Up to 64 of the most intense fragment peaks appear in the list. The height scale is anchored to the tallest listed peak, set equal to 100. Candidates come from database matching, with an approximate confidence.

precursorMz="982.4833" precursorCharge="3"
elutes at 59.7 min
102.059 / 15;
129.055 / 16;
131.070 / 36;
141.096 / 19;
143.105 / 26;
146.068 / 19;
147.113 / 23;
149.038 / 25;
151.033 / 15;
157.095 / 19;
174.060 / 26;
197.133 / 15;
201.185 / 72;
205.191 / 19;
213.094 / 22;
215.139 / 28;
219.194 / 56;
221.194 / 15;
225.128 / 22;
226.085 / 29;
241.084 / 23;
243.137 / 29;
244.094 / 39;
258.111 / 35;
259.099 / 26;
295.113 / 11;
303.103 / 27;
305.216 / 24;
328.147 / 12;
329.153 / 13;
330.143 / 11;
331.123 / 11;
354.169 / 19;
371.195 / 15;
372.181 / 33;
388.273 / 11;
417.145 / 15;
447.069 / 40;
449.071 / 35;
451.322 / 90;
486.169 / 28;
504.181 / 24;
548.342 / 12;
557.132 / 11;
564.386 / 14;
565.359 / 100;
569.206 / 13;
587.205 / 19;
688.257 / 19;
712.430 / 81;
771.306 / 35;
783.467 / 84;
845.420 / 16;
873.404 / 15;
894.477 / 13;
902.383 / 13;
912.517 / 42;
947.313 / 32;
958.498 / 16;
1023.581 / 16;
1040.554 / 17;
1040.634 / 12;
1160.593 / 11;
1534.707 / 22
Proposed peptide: [Acetyl]-MENSTTTISREELEELQEAFNK[iTRAQ8plex]
Assignment confidence: near certain, 99%
Chemical formula: C117[13C]7H201N32[15N]O47S; Calculated mass: 2944.4279 Da; Error: +0.1 ppm; Backbone bonds with an ion: 11 of 21; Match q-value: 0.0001; Taxon: Homo sapiens; Measured neutral mass: 2944.428 Da
Marked peaks:
451.322	y1
565.359	y2
712.430	y3
783.467	y4
912.517	y5
1040.554	y6
174.060	b1
303.103	b2
417.145	b3
504.181	b4
1534.707	b13
548.342	y2-NH3
486.169	b4-H2O
587.205	b5-H2O
688.257	b6-H2O
902.383	b8-H2O
331.123	int ENS
371.195	int ELQ
305.216	intact tag

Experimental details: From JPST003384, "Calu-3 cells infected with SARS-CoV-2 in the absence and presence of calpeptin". The sample was obtained from Homo sapiens. Conditions of this sample: strain: Calu-3; material: cells. The enzyme used for digestion was trypsin. Acquisition was done on TripleTOF 5600.